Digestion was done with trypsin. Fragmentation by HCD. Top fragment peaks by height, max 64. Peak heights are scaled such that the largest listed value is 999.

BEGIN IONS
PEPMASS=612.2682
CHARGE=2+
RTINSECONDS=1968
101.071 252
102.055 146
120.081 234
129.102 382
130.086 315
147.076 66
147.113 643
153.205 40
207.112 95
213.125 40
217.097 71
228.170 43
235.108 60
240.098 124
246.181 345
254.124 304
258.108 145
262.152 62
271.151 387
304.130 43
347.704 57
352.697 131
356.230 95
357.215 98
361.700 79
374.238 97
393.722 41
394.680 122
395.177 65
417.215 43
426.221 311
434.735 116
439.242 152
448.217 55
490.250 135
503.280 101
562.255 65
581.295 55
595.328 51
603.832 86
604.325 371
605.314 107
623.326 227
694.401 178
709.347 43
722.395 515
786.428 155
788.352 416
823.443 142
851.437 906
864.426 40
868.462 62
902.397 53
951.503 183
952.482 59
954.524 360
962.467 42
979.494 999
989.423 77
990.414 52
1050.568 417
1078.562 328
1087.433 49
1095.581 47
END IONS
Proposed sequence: FSSNPENGESR
Assignment confidence: probable
Modified residues: none
Monoisotopic mass: 1222.5214 Da
Precursor mass error: +0.3 ppm
Intensity explained: 13%
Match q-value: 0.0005
Precursor neutral mass: 1222.522 Da
Order not fixed by the main ion series: F1-S2, P5-E6, G8-E9, S10-R11
Annotated peaks:
y2: 262.152
y4: 448.217
y5: 562.255
y7: 788.352
y7^2: 394.680
y8: 902.397
y9: 989.423
b2: 235.108
b2-H2O: 217.097
b3-H2O: 304.130
a2: 207.112
Imm-E: 102.055
Imm-F: 120.081